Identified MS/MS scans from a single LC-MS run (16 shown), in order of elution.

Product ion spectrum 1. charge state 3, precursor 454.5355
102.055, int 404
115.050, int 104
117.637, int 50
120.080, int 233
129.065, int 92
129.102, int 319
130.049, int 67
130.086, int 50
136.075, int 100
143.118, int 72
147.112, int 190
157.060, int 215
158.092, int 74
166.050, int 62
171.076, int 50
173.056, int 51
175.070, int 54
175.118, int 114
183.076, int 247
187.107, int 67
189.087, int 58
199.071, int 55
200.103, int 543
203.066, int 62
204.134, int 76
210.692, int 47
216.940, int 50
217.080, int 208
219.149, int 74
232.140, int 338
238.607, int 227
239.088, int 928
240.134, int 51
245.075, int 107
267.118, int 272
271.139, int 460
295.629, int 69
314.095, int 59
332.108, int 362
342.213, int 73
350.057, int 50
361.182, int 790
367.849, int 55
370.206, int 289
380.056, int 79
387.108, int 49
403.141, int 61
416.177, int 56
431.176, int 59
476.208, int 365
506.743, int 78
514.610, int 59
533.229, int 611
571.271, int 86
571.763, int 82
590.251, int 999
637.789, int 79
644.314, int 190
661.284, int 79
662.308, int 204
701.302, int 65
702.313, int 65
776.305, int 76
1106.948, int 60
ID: AQAVSEDAGGN[Deamidated]EGR - near certain, 99%
Elemental formula: C52H84N18O25 | Bonds covered: 10 of 13
Ions assigned: 175.12 [y1]; 232.14 [y2]; 361.18 [y3]; 476.21 [y4]; 238.61 [y4^2+]; 533.23 [y5]; 267.12 [y5^2+]; 590.25 [y6]; 295.63 [y6^2+]; 661.28 [y7]; 200.10 [b2]; 271.14 [b3]; 370.21 [b4]; 701.30 [b7]; 158.09 [y1-NH3]; 183.08 [b2-NH3]; 342.21 [a4]; 115.05 [int(GG)]; 129.07 [int(AG)]; 173.06 [int(GN[Deamidated])]; 187.11 [int(VS)]; 189.09 [int(SE-CO)]; 199.07 [int(SE-H2O)]; 217.08 [int(SE)]; 245.08 [int(ED)]; 314.10 [int(SED-H2O)]; 332.11 [int(SED)]; 403.14 [int(SEDA)]; 431.18 [int(VSED)]; 102.06 [imm. E]

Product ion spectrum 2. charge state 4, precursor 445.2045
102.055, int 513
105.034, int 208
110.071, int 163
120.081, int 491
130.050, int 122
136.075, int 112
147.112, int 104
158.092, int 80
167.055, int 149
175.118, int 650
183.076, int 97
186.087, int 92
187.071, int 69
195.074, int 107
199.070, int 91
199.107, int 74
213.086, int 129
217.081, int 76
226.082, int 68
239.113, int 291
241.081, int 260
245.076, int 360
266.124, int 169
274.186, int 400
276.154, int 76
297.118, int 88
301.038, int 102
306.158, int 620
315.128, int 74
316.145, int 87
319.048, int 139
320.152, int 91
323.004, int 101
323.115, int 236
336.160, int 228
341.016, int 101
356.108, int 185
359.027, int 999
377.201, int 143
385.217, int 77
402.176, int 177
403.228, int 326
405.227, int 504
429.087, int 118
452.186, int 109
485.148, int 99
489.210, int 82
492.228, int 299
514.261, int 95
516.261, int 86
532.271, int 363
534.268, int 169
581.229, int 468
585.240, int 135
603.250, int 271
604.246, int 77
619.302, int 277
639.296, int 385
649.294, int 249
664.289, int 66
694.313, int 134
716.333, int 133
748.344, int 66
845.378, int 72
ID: THYSNIEANESEEVR - near certain, 99%
Elemental formula: C73H112N22O30 | Bonds covered: 12 of 14
Ions assigned: 175.12 [y1]; 274.19 [y2]; 403.23 [y3]; 532.27 [y4]; 619.30 [y5]; 748.34 [y6]; 239.11 [b2]; 402.18 [b3]; 489.21 [b4]; 603.25 [b5]; 716.33 [b6]; 845.38 [b7]; 158.09 [y1-NH3]; 385.22 [y3-H2O]; 514.26 [y4-H2O]; 585.24 [b5-H2O]; 297.12 [int(EAN-H2O)]; 315.13 [int(EAN)]; 102.06 [imm. E]; 110.07 [imm. H]; 136.08 [imm. Y]

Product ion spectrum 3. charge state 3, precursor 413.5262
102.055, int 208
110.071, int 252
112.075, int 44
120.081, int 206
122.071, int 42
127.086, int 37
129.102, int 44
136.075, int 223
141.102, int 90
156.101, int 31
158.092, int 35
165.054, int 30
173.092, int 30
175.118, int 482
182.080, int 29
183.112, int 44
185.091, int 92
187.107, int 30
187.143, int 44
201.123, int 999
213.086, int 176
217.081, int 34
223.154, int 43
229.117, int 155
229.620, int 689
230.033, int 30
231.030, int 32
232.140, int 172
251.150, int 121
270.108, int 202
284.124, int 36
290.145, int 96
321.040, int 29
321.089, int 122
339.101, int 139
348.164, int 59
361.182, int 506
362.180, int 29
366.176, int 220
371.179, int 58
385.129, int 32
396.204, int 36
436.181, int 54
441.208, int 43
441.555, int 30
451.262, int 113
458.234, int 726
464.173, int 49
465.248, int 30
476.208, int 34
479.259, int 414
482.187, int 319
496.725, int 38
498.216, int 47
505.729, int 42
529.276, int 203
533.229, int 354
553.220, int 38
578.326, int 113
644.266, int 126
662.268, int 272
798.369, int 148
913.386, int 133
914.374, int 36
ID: DLPDGPDAPADR - near certain, 99%
Elemental formula: C51H79N15O21 | Bonds covered: 8 of 11
Ions assigned: 175.12 [y1]; 290.15 [y2]; 361.18 [y3]; 458.23 [y4]; 229.62 [y4^2+]; 529.28 [y5]; 371.18 [y7^2+]; 798.37 [y8]; 505.73 [y10^2+]; 229.12 [b2]; 498.22 [b5]; 158.09 [y1-NH3]; 441.21 [y4-NH3]; 496.73 [y10-H2O^2+]; 201.12 [a2]; 185.09 [int(PD-CO)]; 213.09 [int(PD)]; 270.11 [int(PDG)]; 284.12 [int(PDA)]; 482.19 [int(PDGPD)]; 553.22 [int(PDGPDA)]

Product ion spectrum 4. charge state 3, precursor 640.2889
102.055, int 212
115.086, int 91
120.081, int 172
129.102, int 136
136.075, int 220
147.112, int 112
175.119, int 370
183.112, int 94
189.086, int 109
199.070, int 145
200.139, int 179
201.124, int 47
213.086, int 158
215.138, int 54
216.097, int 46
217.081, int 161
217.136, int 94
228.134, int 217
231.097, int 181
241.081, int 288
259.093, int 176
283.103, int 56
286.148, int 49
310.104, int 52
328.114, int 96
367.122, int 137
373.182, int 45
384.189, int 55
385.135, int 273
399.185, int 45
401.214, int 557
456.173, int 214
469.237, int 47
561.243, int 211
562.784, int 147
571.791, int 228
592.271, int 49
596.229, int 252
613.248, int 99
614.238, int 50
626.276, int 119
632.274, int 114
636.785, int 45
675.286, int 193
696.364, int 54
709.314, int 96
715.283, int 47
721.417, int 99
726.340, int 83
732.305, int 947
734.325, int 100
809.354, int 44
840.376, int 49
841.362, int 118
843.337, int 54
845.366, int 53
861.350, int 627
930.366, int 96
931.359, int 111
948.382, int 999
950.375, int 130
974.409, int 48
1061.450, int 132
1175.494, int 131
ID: EESGAR[Deamidated]INISEGNC[Carbamidomethyl]PER - very likely, 95%
Elemental formula: C75H123N25O32S | Bonds covered: 8 of 16
Ions assigned: 175.12 [y1]; 401.21 [y3]; 561.24 [y4]; 675.29 [y5]; 732.31 [y6]; 861.35 [y7]; 948.38 [y8]; 259.09 [b2]; 286.15 [y2-H2O]; 384.19 [y3-NH3]; 715.28 [y6-NH3]; 843.34 [y7-H2O]; 930.37 [y8-H2O]; 931.36 [y8-NH3]; 241.08 [b2-H2O]; 328.11 [b3-H2O]; 385.14 [b4-H2O]; 456.17 [b5-H2O]; 614.24 [b6-NH3]; 726.34 [b7-H2O]; 840.38 [b8-H2O]; 841.36 [b8-NH3]; 102.06 [a1]; 231.10 [a2]; 183.11 [int(IS-H2O)]; 189.09 [int(ES-CO)]; 199.07 [int(ES-H2O)]; 200.14 [int(IN-CO)]; 201.12 [int(IS)]; 216.10 [int(SGA)]; 217.08 [int(ES)]; 228.13 [int(IN)]; 373.18 [int(SGAR[Deamidated])]

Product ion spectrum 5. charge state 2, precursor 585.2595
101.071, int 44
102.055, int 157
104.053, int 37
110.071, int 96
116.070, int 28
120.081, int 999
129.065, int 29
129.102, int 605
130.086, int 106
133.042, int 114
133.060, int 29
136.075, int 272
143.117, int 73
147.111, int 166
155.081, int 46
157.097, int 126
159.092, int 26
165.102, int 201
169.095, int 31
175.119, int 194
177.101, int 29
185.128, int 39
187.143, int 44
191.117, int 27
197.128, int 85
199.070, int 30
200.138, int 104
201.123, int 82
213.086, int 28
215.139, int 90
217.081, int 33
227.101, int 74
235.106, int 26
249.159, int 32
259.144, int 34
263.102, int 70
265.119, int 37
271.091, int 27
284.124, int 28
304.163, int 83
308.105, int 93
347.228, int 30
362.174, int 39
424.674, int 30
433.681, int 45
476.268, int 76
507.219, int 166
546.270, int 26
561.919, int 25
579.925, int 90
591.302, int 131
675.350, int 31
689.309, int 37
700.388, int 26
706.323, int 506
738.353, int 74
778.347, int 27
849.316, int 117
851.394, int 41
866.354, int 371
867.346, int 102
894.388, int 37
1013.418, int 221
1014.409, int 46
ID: GVFC[Carbamidomethyl]N[Deamidated]DESIK - near certain, 99%
Elemental formula: C49H76N12O19S | Bonds covered: 7 of 9
Ions assigned: 147.11 [y1]; 347.23 [y3]; 476.27 [y4]; 591.30 [y5]; 706.32 [y6]; 866.35 [y7]; 433.68 [y7^2+]; 1013.42 [y8]; 507.22 [y8^2+]; 157.10 [b2]; 304.16 [b3]; 130.09 [y1-NH3]; 689.31 [y6-NH3]; 849.32 [y7-NH3]; 424.67 [y7-H2O^2+]; 129.10 [a2]; 199.07 [int(ES-H2O)]; 201.12 [int(SI)]; 217.08 [int(ES)]; 308.11 [int(FC[Carbamidomethyl])]; 102.06 [imm. E]; 120.08 [imm. F]; 133.04 [imm. C(cam)]

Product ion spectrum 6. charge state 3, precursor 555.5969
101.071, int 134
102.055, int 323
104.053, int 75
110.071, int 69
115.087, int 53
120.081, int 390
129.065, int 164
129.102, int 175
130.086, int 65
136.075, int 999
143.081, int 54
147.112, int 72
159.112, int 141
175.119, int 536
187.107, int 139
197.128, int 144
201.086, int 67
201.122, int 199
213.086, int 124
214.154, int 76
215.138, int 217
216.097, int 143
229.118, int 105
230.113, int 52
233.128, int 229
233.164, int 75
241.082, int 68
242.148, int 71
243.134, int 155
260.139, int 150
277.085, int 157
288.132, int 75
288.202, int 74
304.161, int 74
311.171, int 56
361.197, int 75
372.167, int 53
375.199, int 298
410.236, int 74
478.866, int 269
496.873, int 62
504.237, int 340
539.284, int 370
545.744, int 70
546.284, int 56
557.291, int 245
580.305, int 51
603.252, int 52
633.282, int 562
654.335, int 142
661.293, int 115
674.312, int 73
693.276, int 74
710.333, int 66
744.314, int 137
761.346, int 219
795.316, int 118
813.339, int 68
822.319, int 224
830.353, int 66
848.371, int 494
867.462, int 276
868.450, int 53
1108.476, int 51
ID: QLSVEPYSQEEAER - near certain, 99%
Elemental formula: C70H109N19O28 | Bonds covered: 10 of 13
Ions assigned: 175.12 [y1]; 304.16 [y2]; 375.20 [y3]; 504.24 [y4]; 633.28 [y5]; 761.35 [y6]; 848.37 [y7]; 1108.48 [y9]; 242.15 [b2]; 557.29 [b5]; 654.34 [b6]; 744.31 [y6-NH3]; 372.17 [y6-H2O^2+]; 830.35 [y7-H2O]; 545.74 [y9-H2O^2+]; 311.17 [b3-H2O]; 410.24 [b4-H2O]; 539.28 [b5-H2O]; 101.07 [a1]; 214.15 [a2]; 159.11 [int(SV-CO)]; 187.11 [int(SV)]; 201.09 [int(EA)]; 201.12 [int(LS)]; 216.10 [int(SQ)]; 229.12 [int(VE)]; 102.06 [imm. E]; 136.08 [imm. Y]

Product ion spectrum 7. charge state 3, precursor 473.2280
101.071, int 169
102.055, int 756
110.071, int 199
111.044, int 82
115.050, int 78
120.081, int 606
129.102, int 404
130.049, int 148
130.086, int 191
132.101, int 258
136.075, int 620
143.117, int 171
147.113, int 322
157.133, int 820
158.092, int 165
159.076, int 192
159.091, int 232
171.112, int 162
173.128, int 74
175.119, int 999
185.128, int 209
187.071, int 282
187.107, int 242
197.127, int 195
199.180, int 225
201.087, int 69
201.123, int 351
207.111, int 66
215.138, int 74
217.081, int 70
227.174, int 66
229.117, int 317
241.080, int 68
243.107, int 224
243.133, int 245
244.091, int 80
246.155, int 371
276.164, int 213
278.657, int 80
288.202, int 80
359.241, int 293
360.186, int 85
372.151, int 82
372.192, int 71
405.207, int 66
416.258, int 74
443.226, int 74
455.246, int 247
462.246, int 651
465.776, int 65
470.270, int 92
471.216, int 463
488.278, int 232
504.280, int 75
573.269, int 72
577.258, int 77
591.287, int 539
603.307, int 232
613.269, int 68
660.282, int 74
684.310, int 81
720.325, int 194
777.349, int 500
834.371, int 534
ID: VEGGQLGGEEWTR - near certain, 99%
Elemental formula: C60H92N18O22 | Bonds covered: 9 of 12
Ions assigned: 175.12 [y1]; 276.16 [y2]; 462.25 [y3]; 591.29 [y4]; 720.33 [y5]; 777.35 [y6]; 834.37 [y7]; 229.12 [b2]; 471.22 [b5]; 158.09 [y1-NH3]; 573.27 [y4-H2O]; 201.12 [a2]; 443.23 [a5]; 243.11 [int(GGQ)]; 244.09 [int(EGG)]; 372.15 [int(EGGQ)]; 101.07 [imm. Q]; 102.06 [imm. E]; 159.09 [imm. W]

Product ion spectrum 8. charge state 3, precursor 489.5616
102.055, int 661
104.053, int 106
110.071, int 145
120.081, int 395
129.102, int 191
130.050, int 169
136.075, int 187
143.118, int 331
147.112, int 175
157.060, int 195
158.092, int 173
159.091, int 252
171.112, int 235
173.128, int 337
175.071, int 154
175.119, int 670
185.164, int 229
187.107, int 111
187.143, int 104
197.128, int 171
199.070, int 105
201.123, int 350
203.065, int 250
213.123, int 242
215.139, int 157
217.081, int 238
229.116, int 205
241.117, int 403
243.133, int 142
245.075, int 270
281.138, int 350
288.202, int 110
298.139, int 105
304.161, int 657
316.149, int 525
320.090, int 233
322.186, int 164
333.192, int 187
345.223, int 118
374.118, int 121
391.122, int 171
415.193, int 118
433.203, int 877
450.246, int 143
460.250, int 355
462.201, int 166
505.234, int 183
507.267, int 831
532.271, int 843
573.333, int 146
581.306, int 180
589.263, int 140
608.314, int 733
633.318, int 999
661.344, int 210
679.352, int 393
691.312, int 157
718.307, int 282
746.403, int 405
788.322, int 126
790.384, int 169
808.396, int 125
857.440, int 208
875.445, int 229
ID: SDLVN[Deamidated]EEATGQFR - near certain, 98%
Elemental formula: C61H95N17O25 | Bonds covered: 9 of 12
Ions assigned: 175.12 [y1]; 322.19 [y2]; 450.25 [y3]; 507.27 [y4]; 608.31 [y5]; 679.35 [y6]; 808.40 [y7]; 203.07 [b2]; 316.15 [b3]; 788.32 [b7]; 158.09 [y1-NH3]; 661.34 [y6-H2O]; 790.38 [y7-H2O]; 298.14 [b3-H2O]; 175.07 [a2]; 374.12 [int(N[Deamidated]EE)]; 102.06 [imm. E]; 120.08 [imm. F]

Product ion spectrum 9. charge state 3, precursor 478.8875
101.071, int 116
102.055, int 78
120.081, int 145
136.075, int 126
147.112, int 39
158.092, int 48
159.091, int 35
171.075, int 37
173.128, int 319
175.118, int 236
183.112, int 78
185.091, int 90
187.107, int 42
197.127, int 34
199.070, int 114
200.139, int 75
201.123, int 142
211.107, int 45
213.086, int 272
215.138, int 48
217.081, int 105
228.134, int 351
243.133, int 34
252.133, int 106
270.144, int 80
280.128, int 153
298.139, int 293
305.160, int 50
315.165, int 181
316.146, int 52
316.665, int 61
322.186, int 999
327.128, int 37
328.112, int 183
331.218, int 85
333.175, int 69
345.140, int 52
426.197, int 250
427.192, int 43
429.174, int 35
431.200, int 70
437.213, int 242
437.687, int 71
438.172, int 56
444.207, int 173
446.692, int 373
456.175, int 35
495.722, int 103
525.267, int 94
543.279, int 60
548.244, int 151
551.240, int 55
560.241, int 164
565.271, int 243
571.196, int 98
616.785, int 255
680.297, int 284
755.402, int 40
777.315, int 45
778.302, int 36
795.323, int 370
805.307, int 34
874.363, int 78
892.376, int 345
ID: ESVQVPDDQDFR - near certain, 99%
Elemental formula: C60H91N17O24 | Bonds covered: 10 of 11
Ions assigned: 175.12 [y1]; 322.19 [y2]; 437.21 [y3]; 565.27 [y4]; 680.30 [y5]; 795.32 [y6]; 892.38 [y7]; 446.69 [y7^2+]; 217.08 [b2]; 316.15 [b3]; 444.21 [b4]; 543.28 [b5]; 158.09 [y1-NH3]; 305.16 [y2-NH3]; 548.24 [y4-NH3]; 777.32 [y6-H2O]; 778.30 [y6-NH3]; 874.36 [y7-H2O]; 437.69 [y7-H2O^2+]; 199.07 [b2-H2O]; 298.14 [b3-H2O]; 426.20 [b4-H2O]; 525.27 [b5-H2O]; 102.06 [a1]; 185.09 [int(PD-CO)]; 187.11 [int(SV)]; 197.13 [int(VP)]; 200.14 [int(VQ-CO)]; 213.09 [int(PD)]; 228.13 [int(VQ)]; 315.17 [int(SVQ)]; 328.11 [int(PDD)]; 571.20 [int(PDDQD)]; 101.07 [imm. Q]; 120.08 [imm. F]

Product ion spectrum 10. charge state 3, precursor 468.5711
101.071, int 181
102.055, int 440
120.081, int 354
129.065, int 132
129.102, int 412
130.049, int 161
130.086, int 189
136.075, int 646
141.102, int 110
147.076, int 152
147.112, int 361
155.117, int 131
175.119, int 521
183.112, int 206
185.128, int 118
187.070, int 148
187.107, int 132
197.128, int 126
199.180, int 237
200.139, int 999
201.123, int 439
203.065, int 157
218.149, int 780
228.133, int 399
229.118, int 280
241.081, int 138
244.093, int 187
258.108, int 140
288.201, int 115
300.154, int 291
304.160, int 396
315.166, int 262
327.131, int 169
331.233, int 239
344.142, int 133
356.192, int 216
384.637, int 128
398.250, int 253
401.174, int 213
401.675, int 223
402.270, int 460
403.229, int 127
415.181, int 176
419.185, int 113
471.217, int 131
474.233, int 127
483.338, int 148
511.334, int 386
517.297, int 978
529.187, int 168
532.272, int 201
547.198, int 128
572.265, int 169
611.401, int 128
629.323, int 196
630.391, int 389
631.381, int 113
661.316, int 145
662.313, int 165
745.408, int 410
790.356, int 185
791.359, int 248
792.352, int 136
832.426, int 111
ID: NIQDTSDLDAIAK - near certain, 99%
Elemental formula: C58H98N16O24 | Bonds covered: 10 of 12
Ions assigned: 147.11 [y1]; 218.15 [y2]; 331.23 [y3]; 402.27 [y4]; 517.30 [y5]; 745.41 [y7]; 228.13 [b2]; 356.19 [b3]; 471.22 [b4]; 572.27 [b5]; 129.10 [y1-H2O]; 130.09 [y1-NH3]; 201.12 [y2-NH3]; 200.14 [a2]; 300.15 [int(LDA)]; 344.14 [int(DLD)]; 415.18 [int(DLDA)]; 101.07 [imm. Q]

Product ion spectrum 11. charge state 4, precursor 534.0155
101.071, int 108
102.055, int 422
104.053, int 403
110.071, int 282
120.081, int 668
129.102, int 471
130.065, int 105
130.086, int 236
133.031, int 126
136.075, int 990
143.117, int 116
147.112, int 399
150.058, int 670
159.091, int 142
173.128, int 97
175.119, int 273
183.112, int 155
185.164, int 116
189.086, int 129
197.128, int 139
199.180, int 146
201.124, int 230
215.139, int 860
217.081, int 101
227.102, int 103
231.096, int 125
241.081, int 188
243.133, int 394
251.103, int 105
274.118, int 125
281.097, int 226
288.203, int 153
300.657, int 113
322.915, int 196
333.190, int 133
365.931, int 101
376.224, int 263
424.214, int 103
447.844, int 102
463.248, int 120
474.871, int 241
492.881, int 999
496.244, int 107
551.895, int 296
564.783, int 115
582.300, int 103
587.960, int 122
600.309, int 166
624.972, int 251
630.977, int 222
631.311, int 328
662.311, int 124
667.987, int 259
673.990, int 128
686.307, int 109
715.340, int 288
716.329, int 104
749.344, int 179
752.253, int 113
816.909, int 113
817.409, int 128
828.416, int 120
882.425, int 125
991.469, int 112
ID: LEEEGDRVITYLDHSTQK - near certain, 99%
Elemental formula: C91H145N25O34 | Bonds covered: 11 of 17
Ions assigned: 147.11 [y1]; 376.22 [y3]; 463.25 [y4]; 600.31 [y5]; 300.66 [y5^2+]; 715.34 [y6]; 828.42 [y7]; 991.47 [y8]; 496.24 [y8^2+]; 816.91 [y14^2+]; 587.96 [y15^3+]; 630.98 [y16^3+]; 673.99 [y17^3+]; 243.13 [b2]; 129.10 [y1-H2O]; 130.09 [y1-NH3]; 582.30 [y5-H2O]; 215.14 [a2]; 101.07 [imm. Q]; 102.06 [imm. E]; 110.07 [imm. H]; 136.08 [imm. Y]; 631.31 [y16^3+ M+1]; 817.41 [y14^2+ M+1]

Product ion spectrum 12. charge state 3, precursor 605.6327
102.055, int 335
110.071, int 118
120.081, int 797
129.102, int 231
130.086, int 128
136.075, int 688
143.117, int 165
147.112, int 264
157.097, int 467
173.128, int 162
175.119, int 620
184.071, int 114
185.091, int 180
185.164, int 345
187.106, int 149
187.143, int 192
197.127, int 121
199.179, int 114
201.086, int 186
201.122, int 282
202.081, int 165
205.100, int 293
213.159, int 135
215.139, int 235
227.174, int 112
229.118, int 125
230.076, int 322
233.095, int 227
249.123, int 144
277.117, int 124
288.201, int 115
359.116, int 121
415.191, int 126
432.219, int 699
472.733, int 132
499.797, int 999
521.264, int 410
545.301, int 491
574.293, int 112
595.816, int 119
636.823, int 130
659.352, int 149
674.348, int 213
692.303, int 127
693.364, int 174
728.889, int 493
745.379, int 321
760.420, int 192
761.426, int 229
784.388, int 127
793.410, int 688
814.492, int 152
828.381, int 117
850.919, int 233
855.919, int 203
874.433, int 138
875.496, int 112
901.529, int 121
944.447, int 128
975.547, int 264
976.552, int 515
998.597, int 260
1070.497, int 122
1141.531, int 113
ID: NDEALRQ[Deamidated]LEAELGAER - near certain, 99%
Elemental formula: C74H123N23O30 | Bonds covered: 12 of 15
Ions assigned: 175.12 [y1]; 432.22 [y4]; 545.30 [y5]; 674.35 [y6]; 745.38 [y7]; 874.43 [y8]; 636.82 [y11^2+]; 693.36 [y12^2+]; 728.89 [y13^2+]; 793.41 [y14^2+]; 850.92 [y15^2+]; 230.08 [b2]; 359.12 [b3]; 828.38 [b7]; 1070.50 [b9]; 1141.53 [b10]; 415.19 [y4-NH3]; 202.08 [a2]; 102.06 [imm. E]

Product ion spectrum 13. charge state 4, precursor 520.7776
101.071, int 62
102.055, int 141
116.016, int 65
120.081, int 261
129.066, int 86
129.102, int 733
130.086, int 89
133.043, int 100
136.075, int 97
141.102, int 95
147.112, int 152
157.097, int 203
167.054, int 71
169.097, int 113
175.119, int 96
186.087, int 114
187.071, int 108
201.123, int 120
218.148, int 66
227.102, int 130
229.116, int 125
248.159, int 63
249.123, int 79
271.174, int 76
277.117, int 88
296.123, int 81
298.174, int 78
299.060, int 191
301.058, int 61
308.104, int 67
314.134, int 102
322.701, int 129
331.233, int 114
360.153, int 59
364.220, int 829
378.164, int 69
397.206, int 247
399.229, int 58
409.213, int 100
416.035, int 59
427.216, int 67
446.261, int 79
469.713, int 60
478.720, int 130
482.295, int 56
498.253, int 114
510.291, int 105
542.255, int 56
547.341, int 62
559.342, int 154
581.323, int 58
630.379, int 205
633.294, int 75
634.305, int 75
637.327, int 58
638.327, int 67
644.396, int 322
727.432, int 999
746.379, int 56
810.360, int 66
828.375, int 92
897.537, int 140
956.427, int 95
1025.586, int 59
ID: GVPESLASGEGAGAGLPALDLAK - very likely, 90%
Elemental formula: C90H150N24O32 | Bonds covered: 10 of 22
Ions assigned: 147.11 [y1]; 218.15 [y2]; 331.23 [y3]; 446.26 [y4]; 559.34 [y5]; 630.38 [y6]; 727.43 [y7]; 364.22 [y7^2+]; 897.54 [y9]; 1025.59 [y11]; 157.10 [b2]; 130.09 [y1-NH3]; 201.12 [y2-NH3]; 129.10 [a2]; 101.07 [int(GA-CO)]; 129.07 [int(GA)]; 141.10 [int(PA-CO)]; 169.10 [int(PA)]; 186.09 [int(GAG)]; 187.07 [int(GE)]; 227.10 [int(PE)]; 229.12 [int(LD)]; 296.12 [int(PES-H2O)]; 314.13 [int(PES)]; 397.21 [int(PALD)]; 427.22 [int(PESL)]; 498.25 [int(PESLA)]; 510.29 [int(PALDL)]; 581.32 [int(PALDLA)]; 102.06 [imm. E]

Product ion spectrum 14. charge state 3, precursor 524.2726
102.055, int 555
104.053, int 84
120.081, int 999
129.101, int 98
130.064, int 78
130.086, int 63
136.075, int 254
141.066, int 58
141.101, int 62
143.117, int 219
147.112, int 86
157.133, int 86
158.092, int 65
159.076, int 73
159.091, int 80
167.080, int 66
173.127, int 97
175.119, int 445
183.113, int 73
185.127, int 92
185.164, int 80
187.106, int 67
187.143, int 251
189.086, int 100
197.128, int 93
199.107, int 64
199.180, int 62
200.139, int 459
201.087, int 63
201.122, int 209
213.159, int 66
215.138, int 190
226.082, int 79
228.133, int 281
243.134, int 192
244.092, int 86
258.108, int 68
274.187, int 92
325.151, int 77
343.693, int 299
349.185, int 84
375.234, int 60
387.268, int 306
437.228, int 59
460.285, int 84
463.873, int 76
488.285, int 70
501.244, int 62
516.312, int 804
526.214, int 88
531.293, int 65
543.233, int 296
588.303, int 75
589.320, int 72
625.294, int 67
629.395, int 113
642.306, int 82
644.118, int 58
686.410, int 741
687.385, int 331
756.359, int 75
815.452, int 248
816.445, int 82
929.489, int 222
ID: NLEDAVNEGLEIVR - near certain, 99%
Elemental formula: C66H111N19O25 | Bonds covered: 10 of 13
Ions assigned: 175.12 [y1]; 274.19 [y2]; 387.27 [y3]; 516.31 [y4]; 629.40 [y5]; 686.41 [y6]; 815.45 [y7]; 929.49 [y8]; 228.13 [b2]; 543.23 [b5]; 642.31 [b6]; 756.36 [b7]; 158.09 [y1-NH3]; 526.21 [b5-NH3]; 625.29 [b6-NH3]; 200.14 [a2]; 185.16 [int(IV-CO)]; 213.16 [int(IV)]; 215.14 [int(LE-CO)]; 226.08 [int(NE-H2O)]; 243.13 [int(LE)]; 244.09 [int(NE)]; 102.06 [imm. E]

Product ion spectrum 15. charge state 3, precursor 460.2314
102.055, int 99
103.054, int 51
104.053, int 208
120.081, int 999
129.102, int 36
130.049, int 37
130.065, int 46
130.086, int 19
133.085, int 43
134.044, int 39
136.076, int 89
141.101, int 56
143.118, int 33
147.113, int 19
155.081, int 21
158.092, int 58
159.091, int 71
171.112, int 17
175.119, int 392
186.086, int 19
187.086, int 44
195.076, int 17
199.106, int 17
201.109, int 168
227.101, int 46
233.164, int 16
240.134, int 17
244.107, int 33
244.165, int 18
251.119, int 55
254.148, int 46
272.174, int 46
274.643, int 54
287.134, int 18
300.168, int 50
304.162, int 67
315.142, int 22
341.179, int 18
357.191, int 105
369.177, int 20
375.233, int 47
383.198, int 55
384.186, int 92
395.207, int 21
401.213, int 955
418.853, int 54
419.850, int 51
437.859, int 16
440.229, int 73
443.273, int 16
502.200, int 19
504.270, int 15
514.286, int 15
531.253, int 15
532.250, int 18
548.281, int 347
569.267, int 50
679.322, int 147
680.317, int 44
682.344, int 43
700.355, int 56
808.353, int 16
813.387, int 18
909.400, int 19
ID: LWGLTEMFPER - near certain, 99%
Elemental formula: C64H95N15O17S | Bonds covered: 9 of 10
Ions assigned: 175.12 [y1]; 304.16 [y2]; 401.21 [y3]; 201.11 [y3^2+]; 548.28 [y4]; 274.64 [y4^2+]; 679.32 [y5]; 808.35 [y6]; 909.40 [y7]; 300.17 [b2]; 357.19 [b3]; 700.36 [b6]; 158.09 [y1-NH3]; 287.13 [y2-NH3]; 383.20 [y3-H2O]; 384.19 [y3-NH3]; 531.25 [y4-NH3]; 682.34 [b6-H2O]; 813.39 [b7-H2O]; 272.17 [a2]; 143.12 [int(GL-CO)]; 171.11 [int(GL)]; 199.11 [int(PE-CO)]; 227.10 [int(PE)]; 244.11 [int(WG)]; 102.06 [imm. E]; 104.05 [imm. M]; 120.08 [imm. F]; 159.09 [imm. W]

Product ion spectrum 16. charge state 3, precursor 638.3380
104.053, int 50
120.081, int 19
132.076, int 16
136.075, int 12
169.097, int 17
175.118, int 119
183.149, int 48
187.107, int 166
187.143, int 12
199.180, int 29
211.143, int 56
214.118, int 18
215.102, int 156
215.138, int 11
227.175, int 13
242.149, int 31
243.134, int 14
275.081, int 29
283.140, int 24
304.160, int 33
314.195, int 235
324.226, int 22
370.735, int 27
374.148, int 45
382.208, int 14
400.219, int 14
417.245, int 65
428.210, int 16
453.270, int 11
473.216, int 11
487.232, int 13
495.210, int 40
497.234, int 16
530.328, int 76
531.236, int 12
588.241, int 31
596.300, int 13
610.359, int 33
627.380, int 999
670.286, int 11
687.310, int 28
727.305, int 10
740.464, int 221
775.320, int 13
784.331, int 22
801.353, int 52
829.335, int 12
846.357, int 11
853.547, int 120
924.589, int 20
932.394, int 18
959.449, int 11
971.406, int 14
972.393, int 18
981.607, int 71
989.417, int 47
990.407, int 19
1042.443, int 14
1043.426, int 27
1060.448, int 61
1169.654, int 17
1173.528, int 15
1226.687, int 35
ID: DVVNC[Carbamidomethyl]VGGMGALLPLLER - near certain, 99%
Elemental formula: C82H141N23O25S2 | Bonds covered: 14 of 17
Ions assigned: 175.12 [y1]; 304.16 [y2]; 417.25 [y3]; 530.33 [y4]; 627.38 [y5]; 314.20 [y5^2+]; 740.46 [y6]; 370.74 [y6^2+]; 853.55 [y7]; 924.59 [y8]; 981.61 [y9]; 1226.69 [y12]; 215.10 [b2]; 428.21 [b4]; 588.24 [b5]; 687.31 [b6]; 801.35 [b8]; 932.39 [b9]; 989.42 [b10]; 1060.45 [b11]; 1173.53 [b12]; 400.22 [y3-NH3]; 610.36 [y5-NH3]; 670.29 [b6-NH3]; 727.31 [b7-NH3]; 784.33 [b8-NH3]; 971.41 [b10-H2O]; 972.39 [b10-NH3]; 1042.44 [b11-H2O]; 1043.43 [b11-NH3]; 187.11 [a2]; 183.15 [int(LP-CO)]; 199.18 [int(LL-CO)]; 211.14 [int(LP)]; 214.12 [int(VN)]; 215.14 [int(LE-CO)]; 227.18 [int(LL)]; 242.15 [int(GAL)]; 243.13 [int(LE)]; 275.08 [int(NC[Carbamidomethyl])]; 324.23 [int(LLP)]; 374.15 [int(VNC[Carbamidomethyl])]; 453.27 [int(PLLE)]; 473.22 [int(VVNC[Carbamidomethyl])]; 104.05 [imm. M]

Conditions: Sample species: Homo sapiens. The sample: material: colorectal tissue, microdissected cells (FFPE); clinical group: cancer. The protease used was trypsin. The fragments were produced by HCD.